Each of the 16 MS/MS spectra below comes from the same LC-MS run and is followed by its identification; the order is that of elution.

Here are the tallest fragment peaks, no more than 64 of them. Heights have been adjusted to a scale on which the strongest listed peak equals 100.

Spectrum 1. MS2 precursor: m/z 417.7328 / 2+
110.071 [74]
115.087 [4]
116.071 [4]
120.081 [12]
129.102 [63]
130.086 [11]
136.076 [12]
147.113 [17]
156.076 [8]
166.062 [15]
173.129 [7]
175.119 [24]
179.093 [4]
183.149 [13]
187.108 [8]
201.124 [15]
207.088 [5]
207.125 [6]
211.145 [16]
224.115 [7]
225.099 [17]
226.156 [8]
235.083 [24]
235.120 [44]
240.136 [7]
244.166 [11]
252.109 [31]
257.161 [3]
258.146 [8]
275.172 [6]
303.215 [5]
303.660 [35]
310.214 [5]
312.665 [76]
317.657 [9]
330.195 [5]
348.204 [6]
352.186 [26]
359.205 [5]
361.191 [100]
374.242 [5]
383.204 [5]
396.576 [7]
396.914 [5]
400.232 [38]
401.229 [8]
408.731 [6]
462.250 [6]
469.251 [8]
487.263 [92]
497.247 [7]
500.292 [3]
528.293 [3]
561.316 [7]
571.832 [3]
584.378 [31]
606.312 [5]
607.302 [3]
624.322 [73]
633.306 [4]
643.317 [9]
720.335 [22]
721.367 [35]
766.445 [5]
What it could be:
#1 IPHSPQR | 99%
Elemental formula: C36H59N13O10; Monoisotopic mass: 833.4508 Da; Protein's organism: Danio rerio
Marked peaks: 110.071 = imm(H), 175.119 = y1, 183.149 = a2, 207.088 = internal-HS-H2O, 207.125 = internal-PH-CO, 211.145 = b2, 225.099 = internal-HS, 235.120 = internal-PH, 303.660 = y5-H2O++, 312.665 = y5++, 330.195 = b3-H2O, 348.204 = b3, 352.186 = y6-H2O++, 361.191 = y6++, 383.204 = y3-NH3, 400.232 = y3, 408.731 = p-H2O++, 469.251 = y4-H2O, 487.263 = y4, 606.312 = y5-H2O, 607.302 = y5-NH3, 624.322 = y5, 643.317 = b6-NH3

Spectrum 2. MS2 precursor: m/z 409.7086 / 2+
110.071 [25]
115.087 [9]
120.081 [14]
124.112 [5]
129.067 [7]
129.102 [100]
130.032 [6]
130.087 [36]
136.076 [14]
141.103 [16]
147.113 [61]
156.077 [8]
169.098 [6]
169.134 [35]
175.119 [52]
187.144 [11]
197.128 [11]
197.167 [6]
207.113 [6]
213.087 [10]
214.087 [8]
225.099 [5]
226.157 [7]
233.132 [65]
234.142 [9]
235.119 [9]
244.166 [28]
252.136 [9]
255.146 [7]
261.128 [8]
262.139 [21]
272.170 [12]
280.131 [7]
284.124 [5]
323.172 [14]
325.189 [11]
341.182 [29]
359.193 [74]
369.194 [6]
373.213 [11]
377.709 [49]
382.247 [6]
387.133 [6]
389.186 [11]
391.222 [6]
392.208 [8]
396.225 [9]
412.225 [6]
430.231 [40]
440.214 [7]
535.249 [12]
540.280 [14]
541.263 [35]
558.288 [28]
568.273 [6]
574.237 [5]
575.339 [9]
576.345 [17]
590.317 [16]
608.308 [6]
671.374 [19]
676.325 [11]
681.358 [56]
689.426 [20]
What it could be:
#1 M(+15.99)LQAPDK | 99%
Elemental formula: C34H59N9O12S; Monoisotopic mass: 817.4004 Da; Protein's organism: Danio rerio
Marked peaks: 129.102 = y1-H2O, 130.087 = y1-NH3, 147.113 = y1, 197.128 = b2-CH4SO, 233.132 = a2, 261.128 = b2, 262.139 = y2, 284.124 = internal-APD, 325.189 = b3-CH4SO, 341.182 = y3-H2O, 359.193 = y3, 377.709 = p-CH4SO++, 389.186 = b3, 396.225 = b4-CH4SO, 430.231 = y4, 540.280 = y5-H2O, 541.263 = y5-NH3, 558.288 = y5, 608.308 = b6-CH4SO, 671.374 = y6

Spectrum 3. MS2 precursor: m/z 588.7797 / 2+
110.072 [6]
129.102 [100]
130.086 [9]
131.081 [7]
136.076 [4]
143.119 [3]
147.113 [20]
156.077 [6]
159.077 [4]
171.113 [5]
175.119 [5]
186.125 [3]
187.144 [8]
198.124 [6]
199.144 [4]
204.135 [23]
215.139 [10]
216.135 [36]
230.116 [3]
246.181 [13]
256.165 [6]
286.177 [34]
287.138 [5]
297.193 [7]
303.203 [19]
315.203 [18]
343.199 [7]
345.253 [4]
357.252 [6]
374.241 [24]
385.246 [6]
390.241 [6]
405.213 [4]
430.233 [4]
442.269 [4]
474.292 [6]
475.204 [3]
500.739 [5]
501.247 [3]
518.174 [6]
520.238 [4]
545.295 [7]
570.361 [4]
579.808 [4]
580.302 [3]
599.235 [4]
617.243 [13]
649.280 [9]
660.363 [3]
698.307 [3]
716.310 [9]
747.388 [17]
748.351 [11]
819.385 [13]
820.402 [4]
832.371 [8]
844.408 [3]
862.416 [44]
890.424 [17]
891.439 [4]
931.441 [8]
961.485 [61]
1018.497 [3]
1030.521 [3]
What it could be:
#1 SAQAAVEDTER | 90%
Elemental formula: C46H77N15O21; Monoisotopic mass: 1175.5418 Da
Marked peaks: 131.081 = a2, 159.077 = b2, 175.119 = y1, 287.138 = b3, 405.213 = y3, 500.739 = y9-H2O++, 520.238 = y4, 649.280 = y5, 748.351 = y6, 819.385 = y7, 890.424 = y8, 1018.497 = y9

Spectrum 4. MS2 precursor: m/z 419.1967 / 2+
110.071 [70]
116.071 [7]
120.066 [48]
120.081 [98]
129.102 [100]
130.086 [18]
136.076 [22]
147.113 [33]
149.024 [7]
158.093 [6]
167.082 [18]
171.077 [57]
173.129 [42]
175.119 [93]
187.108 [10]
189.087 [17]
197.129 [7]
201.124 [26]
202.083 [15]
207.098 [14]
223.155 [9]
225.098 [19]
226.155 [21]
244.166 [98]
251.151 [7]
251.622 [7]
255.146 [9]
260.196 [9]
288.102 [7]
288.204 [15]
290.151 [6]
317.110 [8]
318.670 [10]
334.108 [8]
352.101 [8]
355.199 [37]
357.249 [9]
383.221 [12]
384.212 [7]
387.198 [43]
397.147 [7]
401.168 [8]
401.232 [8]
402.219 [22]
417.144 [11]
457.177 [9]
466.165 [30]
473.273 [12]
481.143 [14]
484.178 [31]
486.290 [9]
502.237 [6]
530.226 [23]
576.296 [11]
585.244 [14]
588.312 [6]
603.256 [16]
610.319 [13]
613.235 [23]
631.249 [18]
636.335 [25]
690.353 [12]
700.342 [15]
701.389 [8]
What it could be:
#1 M(+15.99)GM(+15.99)EIPK | 90%
Elemental formula: C34H60N8O12S2; Monoisotopic mass: 836.3772 Da; Protein's organism: Danio rerio
Marked peaks: 129.102 = y1-H2O, 130.086 = y1-NH3, 147.113 = y1, 226.155 = y2-H2O, 244.166 = y2, 288.102 = b3-CH4SO, 352.101 = b3, 357.249 = y3, 387.198 = p-CH4SO++, 417.144 = b4-CH4SO, 481.143 = b4, 486.290 = y4, 530.226 = b5-CH4SO, 690.353 = y6

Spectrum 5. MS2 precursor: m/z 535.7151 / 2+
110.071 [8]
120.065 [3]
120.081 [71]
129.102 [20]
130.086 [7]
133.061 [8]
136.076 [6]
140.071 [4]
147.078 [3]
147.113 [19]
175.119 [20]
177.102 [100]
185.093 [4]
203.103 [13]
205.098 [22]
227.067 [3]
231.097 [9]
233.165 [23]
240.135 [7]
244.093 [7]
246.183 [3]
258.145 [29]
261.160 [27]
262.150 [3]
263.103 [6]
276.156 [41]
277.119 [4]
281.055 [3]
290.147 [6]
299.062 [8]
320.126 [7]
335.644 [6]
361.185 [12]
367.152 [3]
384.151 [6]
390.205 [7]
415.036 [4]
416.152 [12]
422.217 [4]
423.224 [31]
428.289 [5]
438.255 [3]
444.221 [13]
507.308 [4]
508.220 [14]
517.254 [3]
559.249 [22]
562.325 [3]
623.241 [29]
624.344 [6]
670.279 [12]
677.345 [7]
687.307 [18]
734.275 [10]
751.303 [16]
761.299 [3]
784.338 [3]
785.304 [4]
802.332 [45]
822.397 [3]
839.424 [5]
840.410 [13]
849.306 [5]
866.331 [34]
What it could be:
#1 GFDQDM(+15.99)ADR | 99%
Elemental formula: C42H63N13O18S; Monoisotopic mass: 1069.4135 Da; Protein's organism: Danio rerio
Marked peaks: 120.081 = imm(F), 175.119 = y1, 177.102 = a2, 205.098 = b2, 244.093 = internal-DQ, 263.103 = internal-FD, 290.147 = y2, 320.126 = b3, 361.185 = y3, 367.152 = y6-H2O++, 444.221 = y4-CH4SO, 508.220 = y4, 559.249 = y5-CH4SO, 623.241 = y5, 687.307 = y6-CH4SO, 734.275 = y6-NH3, 751.303 = y6, 802.332 = y7-CH4SO, 849.306 = y7-NH3, 866.331 = y7

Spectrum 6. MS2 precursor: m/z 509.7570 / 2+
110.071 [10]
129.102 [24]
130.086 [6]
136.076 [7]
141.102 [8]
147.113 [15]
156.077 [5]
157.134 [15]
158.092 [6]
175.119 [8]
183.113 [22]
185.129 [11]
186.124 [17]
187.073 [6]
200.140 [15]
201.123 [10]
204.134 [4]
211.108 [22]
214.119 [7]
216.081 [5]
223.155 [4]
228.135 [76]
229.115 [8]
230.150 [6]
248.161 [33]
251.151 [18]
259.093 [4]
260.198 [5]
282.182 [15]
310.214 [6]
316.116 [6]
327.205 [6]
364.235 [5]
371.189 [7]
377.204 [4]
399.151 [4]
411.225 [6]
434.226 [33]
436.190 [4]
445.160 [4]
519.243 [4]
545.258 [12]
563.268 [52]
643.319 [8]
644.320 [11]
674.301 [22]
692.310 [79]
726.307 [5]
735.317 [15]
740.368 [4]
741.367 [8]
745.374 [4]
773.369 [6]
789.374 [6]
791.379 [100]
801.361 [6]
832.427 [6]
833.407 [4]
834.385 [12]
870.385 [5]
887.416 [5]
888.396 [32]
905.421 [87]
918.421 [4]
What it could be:
#1 INVEEGETK | 99%
Elemental formula: C42H71N11O18; Monoisotopic mass: 1017.4979 Da; Protein's organism: Danio rerio
Marked peaks: 129.102 = y1-H2O, 130.086 = y1-NH3, 147.113 = y1, 186.124 = internal-NV-CO, 187.073 = internal-EG, 200.140 = a2, 211.108 = b2-NH3, 214.119 = internal-NV, 228.135 = b2, 230.150 = y2-H2O, 248.161 = y2, 259.093 = internal-EE, 316.116 = internal-EEG, 327.205 = b3, 377.204 = y3, 434.226 = y4, 445.160 = internal-EEGE, 545.258 = y5-H2O, 563.268 = y5, 674.301 = y6-H2O, 692.310 = y6, 773.369 = y7-H2O, 791.379 = y7, 887.416 = y8-H2O, 888.396 = y8-NH3, 905.421 = y8

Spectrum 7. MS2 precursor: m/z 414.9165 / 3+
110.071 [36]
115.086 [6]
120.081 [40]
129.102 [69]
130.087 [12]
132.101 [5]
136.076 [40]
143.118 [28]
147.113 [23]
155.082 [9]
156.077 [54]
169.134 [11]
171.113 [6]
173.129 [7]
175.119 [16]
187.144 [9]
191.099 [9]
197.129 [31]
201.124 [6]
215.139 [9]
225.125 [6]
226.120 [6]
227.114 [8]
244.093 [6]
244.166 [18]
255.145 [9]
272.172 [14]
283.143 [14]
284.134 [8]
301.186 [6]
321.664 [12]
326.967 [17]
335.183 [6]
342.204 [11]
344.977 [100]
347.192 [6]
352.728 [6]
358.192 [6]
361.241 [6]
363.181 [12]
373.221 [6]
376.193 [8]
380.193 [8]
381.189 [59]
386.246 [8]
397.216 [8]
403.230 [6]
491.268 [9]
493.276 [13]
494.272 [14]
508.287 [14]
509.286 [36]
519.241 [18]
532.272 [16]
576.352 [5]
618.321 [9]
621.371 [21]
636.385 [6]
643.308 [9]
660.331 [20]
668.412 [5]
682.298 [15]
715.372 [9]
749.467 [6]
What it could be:
#1 KPPGQLLPGAHK | 90%
Elemental formula: C57H95N17O14; Monoisotopic mass: 1241.7244 Da; Protein's organism: Danio rerio
Marked peaks: 110.071 = imm(H), 129.102 = y1-H2O, 130.087 = y1-NH3, 147.113 = y1, 255.145 = y5++, 508.287 = b5, 509.286 = y5, 621.371 = b6

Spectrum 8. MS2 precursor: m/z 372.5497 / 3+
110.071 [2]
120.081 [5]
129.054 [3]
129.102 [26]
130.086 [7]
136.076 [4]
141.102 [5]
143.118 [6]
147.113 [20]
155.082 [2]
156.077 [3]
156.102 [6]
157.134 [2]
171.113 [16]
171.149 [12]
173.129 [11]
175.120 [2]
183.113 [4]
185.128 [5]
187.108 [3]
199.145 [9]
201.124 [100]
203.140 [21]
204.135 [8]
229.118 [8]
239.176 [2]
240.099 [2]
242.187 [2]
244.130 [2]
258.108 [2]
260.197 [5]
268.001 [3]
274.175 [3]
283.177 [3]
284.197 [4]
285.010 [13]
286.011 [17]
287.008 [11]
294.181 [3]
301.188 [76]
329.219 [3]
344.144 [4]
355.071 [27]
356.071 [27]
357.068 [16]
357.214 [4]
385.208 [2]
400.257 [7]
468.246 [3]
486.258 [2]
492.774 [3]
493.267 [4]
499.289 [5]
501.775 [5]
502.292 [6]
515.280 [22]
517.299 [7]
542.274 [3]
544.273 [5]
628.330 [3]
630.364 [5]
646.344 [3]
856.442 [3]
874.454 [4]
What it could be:
#1 IKDLEEQLK | 90%
Elemental formula: C49H86N12O17; Monoisotopic mass: 1114.6234 Da; Protein's organism: Danio rerio
Marked peaks: 129.102 = y1-H2O, 130.086 = y1-NH3, 147.113 = y1, 242.187 = b2, 260.197 = y2, 329.219 = a3, 357.214 = b3, 492.774 = y8-H2O++, 493.267 = y8-NH3++, 499.289 = y4-H2O, 501.775 = y8++, 517.299 = y4, 628.330 = y5-H2O, 646.344 = y5, 856.442 = b7, 874.454 = y7

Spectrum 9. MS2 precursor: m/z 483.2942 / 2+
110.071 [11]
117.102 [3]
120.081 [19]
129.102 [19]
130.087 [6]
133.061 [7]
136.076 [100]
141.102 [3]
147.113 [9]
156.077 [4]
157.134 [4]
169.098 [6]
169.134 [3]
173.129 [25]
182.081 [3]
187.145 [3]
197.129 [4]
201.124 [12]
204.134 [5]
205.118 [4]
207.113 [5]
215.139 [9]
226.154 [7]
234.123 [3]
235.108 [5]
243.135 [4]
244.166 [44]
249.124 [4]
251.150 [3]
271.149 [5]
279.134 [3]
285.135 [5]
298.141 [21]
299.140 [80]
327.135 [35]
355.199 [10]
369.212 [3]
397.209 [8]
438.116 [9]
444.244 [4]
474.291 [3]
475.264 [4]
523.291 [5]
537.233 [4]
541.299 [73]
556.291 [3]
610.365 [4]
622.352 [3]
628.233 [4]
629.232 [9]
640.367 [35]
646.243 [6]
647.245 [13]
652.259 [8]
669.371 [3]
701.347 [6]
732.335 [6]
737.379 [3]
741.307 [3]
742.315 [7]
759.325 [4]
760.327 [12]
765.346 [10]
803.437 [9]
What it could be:
#1 ELLHIVNK | 90%
Elemental formula: C44H76N12O12; Monoisotopic mass: 964.5706 Da; Protein's organism: Danio rerio
Marked peaks: 110.071 = imm(H), 129.102 = y1-H2O, 130.087 = y1-NH3, 147.113 = y1, 215.139 = a2, 243.135 = b2, 474.291 = p-H2O++, 475.264 = b4-H2O, 610.365 = y5

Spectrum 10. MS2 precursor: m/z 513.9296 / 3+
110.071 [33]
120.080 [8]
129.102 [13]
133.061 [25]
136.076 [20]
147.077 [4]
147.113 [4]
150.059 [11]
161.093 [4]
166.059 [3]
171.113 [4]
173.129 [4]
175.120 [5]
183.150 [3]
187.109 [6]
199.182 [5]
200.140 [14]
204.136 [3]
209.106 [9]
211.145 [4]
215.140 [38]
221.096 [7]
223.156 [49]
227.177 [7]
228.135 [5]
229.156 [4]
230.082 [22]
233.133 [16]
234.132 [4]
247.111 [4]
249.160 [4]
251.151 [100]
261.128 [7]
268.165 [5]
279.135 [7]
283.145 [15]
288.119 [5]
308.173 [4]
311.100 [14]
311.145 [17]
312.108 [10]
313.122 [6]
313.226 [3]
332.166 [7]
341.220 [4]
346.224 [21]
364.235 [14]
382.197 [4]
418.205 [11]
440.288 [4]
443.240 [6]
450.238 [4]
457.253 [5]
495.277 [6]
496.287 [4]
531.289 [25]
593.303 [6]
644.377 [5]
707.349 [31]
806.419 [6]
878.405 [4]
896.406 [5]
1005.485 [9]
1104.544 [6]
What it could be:
#1 NIAHVC(+57.02)GGSIINER | 99%
Elemental formula: C63H106N22O21S; Monoisotopic mass: 1538.7624 Da; Protein's organism: Danio rerio
Marked peaks: 110.071 = imm(H), 175.120 = y1, 200.140 = a2, 228.135 = b2, 418.205 = y3, 531.289 = y4, 644.377 = y5, 878.405 = b9-H2O, 896.406 = b9, 1005.485 = y9, 1104.544 = y10

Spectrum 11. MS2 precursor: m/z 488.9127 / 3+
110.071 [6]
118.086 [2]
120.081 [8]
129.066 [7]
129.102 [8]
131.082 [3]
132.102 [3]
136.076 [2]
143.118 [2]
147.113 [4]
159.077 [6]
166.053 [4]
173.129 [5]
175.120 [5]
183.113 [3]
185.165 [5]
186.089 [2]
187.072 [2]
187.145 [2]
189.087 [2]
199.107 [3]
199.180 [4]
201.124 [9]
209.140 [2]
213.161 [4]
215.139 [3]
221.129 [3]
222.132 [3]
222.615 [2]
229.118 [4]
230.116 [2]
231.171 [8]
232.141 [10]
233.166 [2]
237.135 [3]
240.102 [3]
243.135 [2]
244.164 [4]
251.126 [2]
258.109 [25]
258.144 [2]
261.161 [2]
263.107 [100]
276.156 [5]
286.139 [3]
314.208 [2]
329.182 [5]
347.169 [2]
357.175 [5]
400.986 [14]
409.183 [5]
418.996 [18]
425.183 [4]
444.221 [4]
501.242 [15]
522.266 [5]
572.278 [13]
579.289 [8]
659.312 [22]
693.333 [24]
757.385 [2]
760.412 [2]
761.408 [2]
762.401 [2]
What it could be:
#1 HVGDLGNISAGPDGR | 99%
Elemental formula: C60H97N21O22; Monoisotopic mass: 1463.7117 Da; Protein's organism: Danio rerio
Marked peaks: 110.071 = imm(H), 175.120 = y1, 209.140 = a2, 222.615 = y4++, 232.141 = y2, 237.135 = b2, 251.126 = y5++, 286.139 = internal-GDL, 329.182 = internal-ISAG, 347.169 = y3, 409.183 = b4, 444.221 = y4, 501.242 = y5, 522.266 = b5, 572.278 = y6, 579.289 = b6, 659.312 = y7, 693.333 = b7

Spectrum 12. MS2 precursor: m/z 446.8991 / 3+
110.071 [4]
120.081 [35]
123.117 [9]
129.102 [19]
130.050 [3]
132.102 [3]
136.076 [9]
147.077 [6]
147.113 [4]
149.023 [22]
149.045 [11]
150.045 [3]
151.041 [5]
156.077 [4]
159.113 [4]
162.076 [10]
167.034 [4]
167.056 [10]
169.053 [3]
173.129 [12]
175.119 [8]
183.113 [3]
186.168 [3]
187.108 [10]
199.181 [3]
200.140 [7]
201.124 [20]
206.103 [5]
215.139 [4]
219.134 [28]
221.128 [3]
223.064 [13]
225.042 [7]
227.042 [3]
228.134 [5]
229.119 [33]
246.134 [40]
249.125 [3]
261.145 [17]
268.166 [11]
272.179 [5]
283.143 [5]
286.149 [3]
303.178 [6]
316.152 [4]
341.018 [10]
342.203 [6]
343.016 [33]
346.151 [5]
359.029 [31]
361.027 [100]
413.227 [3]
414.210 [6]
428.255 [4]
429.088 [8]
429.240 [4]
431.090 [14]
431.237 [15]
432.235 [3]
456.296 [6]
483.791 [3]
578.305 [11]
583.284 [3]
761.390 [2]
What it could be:
#1 IKFENEFQQR | 90%
Elemental formula: C60H91N17O18; Monoisotopic mass: 1337.6728 Da; Protein's organism: Danio rerio
Marked peaks: 120.081 = imm(F), 175.119 = y1, 286.149 = y2-NH3, 303.178 = y2, 413.227 = y3-H2O, 414.210 = y3-NH3, 431.237 = y3, 578.305 = y4, 761.390 = b6

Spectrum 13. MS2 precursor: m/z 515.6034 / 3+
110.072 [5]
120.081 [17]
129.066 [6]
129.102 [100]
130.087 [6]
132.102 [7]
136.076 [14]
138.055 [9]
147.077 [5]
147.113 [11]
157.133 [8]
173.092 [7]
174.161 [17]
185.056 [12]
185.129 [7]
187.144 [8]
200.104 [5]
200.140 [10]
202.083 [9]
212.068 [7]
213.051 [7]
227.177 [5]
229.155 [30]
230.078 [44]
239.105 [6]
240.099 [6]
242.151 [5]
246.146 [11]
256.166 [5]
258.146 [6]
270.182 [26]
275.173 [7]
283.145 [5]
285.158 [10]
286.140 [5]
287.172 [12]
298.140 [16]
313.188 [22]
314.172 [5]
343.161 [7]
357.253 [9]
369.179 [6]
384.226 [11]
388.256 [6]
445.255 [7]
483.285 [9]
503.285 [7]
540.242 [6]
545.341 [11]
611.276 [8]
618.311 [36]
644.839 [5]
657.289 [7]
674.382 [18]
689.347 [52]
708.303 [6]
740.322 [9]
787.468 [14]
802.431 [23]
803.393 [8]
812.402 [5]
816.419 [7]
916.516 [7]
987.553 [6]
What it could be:
#1 QQTAEAELEELRK | 90%
Elemental formula: C64H109N19O25; Monoisotopic mass: 1543.7842 Da; Protein's organism: Danio rerio
Marked peaks: 129.102 = y1-H2O, 130.087 = y1-NH3, 147.113 = y1, 200.140 = y3-NH3++, 240.099 = b2-NH3, 540.242 = b5-H2O, 545.341 = y4, 611.276 = b6-H2O, 644.839 = y11++, 674.382 = y5, 740.322 = b7-H2O, 787.468 = y6, 916.516 = y7, 987.553 = y8
Likely interfering peptide: DNLADDLQK [z=2] - 230.078 = b2, 275.173 = y2, 343.161 = b3, 388.256 = y3, 503.285 = y4, 618.311 = y5, 689.347 = y6, 802.431 = y7

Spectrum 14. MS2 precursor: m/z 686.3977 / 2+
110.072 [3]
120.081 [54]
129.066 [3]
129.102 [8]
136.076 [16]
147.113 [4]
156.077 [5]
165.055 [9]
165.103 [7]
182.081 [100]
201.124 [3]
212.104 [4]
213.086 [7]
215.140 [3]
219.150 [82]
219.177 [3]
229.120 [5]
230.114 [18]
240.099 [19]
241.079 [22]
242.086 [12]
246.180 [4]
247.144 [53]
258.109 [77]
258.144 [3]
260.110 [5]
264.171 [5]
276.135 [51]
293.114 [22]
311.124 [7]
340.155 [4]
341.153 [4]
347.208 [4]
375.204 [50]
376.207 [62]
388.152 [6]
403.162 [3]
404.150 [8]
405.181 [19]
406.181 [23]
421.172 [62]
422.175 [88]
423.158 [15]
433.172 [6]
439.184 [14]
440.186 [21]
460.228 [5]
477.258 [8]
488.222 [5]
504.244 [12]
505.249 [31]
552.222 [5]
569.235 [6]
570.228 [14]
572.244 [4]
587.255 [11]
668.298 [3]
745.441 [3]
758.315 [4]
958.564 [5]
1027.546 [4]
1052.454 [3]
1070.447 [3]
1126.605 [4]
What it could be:
#1 KEGVNVITDAVVK | 90%
Elemental formula: C60H106N16O20; Monoisotopic mass: 1370.7769 Da; Protein's organism: Danio rerio
Marked peaks: 129.102 = y1-H2O, 147.113 = y1, 246.180 = y2, 258.144 = b2, 745.441 = y7, 958.564 = y9, 1027.546 = b10, 1126.605 = b11

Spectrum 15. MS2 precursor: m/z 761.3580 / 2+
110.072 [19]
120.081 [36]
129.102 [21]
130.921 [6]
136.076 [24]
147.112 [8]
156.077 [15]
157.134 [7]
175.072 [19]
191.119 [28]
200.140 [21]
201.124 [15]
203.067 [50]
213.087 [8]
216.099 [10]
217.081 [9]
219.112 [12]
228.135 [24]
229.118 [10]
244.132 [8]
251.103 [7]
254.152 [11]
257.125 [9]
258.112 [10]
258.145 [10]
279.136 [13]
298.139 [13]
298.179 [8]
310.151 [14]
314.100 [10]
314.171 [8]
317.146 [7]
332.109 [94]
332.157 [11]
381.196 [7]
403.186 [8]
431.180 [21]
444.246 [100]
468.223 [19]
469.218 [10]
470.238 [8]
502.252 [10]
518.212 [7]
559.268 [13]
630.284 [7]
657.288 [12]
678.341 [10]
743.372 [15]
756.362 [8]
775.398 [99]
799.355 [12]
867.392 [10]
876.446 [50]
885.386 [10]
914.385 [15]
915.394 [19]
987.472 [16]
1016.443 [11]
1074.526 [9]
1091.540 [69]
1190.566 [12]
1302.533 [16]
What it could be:
#1 SDEVSQTPSFPAEK | 99%
Elemental formula: C65H100N16O26; Monoisotopic mass: 1520.6995 Da; Protein's organism: Danio rerio
Marked peaks: 120.081 = imm(F), 129.102 = y1-H2O, 147.112 = y1, 175.072 = a2, 201.124 = internal-EV-CO, 203.067 = b2, 216.099 = internal-SQ, 229.118 = internal-EV, 258.145 = y2-H2O, 298.139 = internal-PAE, 314.100 = b3-H2O, 317.146 = internal-SQT, 332.109 = b3, 403.186 = a4, 431.180 = b4, 444.246 = y4, 518.212 = b5, 678.341 = y6, 775.398 = y7, 876.446 = y8, 914.385 = b9-NH3, 987.472 = y9-NH3, 1074.526 = y10-NH3, 1091.540 = y10

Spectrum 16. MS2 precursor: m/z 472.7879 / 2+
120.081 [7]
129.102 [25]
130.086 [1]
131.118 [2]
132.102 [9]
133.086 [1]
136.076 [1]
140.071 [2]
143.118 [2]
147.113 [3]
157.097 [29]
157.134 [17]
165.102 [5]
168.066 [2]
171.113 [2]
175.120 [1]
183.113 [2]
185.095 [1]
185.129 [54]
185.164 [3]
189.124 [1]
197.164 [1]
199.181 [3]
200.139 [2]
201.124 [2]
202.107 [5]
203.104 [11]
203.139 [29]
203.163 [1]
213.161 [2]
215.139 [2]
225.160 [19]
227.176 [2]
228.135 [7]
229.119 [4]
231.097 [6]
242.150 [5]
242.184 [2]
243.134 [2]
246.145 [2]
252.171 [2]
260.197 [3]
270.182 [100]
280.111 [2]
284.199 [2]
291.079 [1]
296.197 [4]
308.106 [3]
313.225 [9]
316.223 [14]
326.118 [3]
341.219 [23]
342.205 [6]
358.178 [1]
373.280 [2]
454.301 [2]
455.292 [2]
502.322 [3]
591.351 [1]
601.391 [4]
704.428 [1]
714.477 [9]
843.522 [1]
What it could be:
#1 TELVEILK | 85%
Elemental formula: C43H77N9O14; Monoisotopic mass: 943.5590 Da
Marked peaks: 129.102 = y1-H2O, 130.086 = y1-NH3, 147.113 = y1, 203.104 = a2, 231.097 = b2, 260.197 = y2, 373.280 = y3, 502.322 = y4, 601.391 = y5, 714.477 = y6, 843.522 = y7

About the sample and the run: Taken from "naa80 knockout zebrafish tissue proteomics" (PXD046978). The material is from Danio rerio. Tissue lysis in NP-40 buffer, reduction/alkylation, protein aggregation capture on magnetic beads, trypsin/LysC digestion, C18 desalting; nanoLC 50 cm C18, 195 min gradient, Orbitrap Exploris 480 DDA Top15 HCD. Recorded for this sample: material: gut; genotype: wild type. Protease used: trypsin. Fragment spectra were generated by HCD and measured on Orbitrap Exploris 480.